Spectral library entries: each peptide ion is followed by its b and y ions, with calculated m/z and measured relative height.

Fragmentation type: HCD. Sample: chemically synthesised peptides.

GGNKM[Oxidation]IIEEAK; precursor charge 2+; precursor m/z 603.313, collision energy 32
115.05	5	b2
147.11	31	y1
218.15	63	y2
309.16	1	b6(2+)
347.19	27	y3
357.19	61	b4
476.24	65	y4
489.27	9	y8(2+)
504.22	15	b5
546.29	100	y9(2+)
574.80	54	y10(2+)
589.32	72	y5
617.31	18	b6
702.40	68	y6
730.39	14	b7
849.44	68	y7
859.43	8	b8
988.48	9	b9
1059.51	4	b10
1091.58	5	y9

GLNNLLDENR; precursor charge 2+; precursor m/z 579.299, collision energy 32
171.11	11	b2
175.12	5	y1
285.16	6	b3
289.16	16	y2
399.20	7	b4
418.20	25	y3
512.28	9	b5
533.23	55	y4
646.32	100	y5
759.40	26	y6
873.44	20	y7
987.49	17	y8

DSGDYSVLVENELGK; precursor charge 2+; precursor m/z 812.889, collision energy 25
147.11	3	y1
203.07	9	b2
204.13	17	y2
260.09	6	b3
317.22	8	y3
375.11	30	b4
446.26	4	y4
538.18	21	b5
560.30	17	y5
625.21	16	b6
689.35	51	y6
711.86	2	y13(2+)
724.28	16	b7
755.38	2	y14(2+)
788.41	62	y7
837.36	16	b8
901.50	100	y8
936.43	9	b9
1000.57	35	y9
1065.47	3	b10
1087.60	57	y10
1250.66	17	y11
1308.56	2	b12
1365.69	2	y12
1421.64	1	b13
1422.71	3	y13

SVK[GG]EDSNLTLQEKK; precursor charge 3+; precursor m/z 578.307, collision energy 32
147.11	20	y1
187.11	29	b2
275.21	31	y2
404.25	18	y3
429.25	24	b3
430.27	6	y7(2+)
530.80	7	y9(2+)
532.31	28	y4
558.29	7	b4
588.32	7	y10(2+)
645.39	58	y5
652.84	18	y11(2+)
673.32	8	b5
746.44	100	y6
760.35	7	b6
773.91	76	y12(2+)
859.52	15	y7
874.39	24	b7
973.57	7	y8
987.47	6	b8
1060.60	9	y9
1175.63	15	y10
1304.67	9	y11

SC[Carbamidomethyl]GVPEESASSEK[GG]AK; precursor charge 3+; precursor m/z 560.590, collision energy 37
147.11	9	y1
218.15	15	y2
248.07	51	b2
305.09	87	b3
338.68	2	y5(2+)
382.20	2	y6(2+)
404.16	54	b4
460.29	47	y3
461.24	2	y8(2+)
501.21	13	b5
589.33	27	y4
630.26	18	b6
638.80	30	y11(2+)
676.36	58	y5
688.34	4	y12(2+)
759.30	11	b7
763.39	100	y6
834.43	34	y7
846.33	3	b8
921.46	41	y8
1050.51	26	y9
1179.55	13	y10
1276.60	6	y11